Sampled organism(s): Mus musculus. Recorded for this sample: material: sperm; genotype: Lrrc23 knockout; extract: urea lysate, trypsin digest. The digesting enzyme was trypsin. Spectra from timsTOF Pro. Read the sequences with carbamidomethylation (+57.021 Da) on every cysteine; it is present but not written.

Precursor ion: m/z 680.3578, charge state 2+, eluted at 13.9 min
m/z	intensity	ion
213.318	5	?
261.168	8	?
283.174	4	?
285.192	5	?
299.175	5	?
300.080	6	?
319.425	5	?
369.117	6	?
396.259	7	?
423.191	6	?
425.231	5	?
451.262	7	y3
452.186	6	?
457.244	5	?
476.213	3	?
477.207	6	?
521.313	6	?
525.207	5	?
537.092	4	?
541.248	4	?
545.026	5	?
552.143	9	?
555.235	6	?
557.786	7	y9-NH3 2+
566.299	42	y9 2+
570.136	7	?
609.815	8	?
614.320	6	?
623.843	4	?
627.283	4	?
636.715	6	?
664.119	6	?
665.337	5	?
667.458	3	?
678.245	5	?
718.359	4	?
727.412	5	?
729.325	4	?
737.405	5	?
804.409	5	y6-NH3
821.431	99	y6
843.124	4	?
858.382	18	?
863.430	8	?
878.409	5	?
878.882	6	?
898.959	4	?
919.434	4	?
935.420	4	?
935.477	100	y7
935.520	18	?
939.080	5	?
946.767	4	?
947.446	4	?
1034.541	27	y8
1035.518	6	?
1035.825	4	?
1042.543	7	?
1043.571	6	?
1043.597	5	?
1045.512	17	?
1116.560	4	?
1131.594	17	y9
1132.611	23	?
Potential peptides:
#1 DIPVNPLCIYR (prob. 99%)
PTMs: only the fixed ones | Formula: C61H98N16O17S | Calculated mass: 1358.7017 Da | Mass error: -0.4 ppm | Source protein: Antithrombin-III (Serpinc1, P32261) | Location: 47-57 | Species: Mus musculus | Measured neutral mass: 1358.701 Da | Order not fixed by the main ion series: D1-I2, P6-C8, I9-R11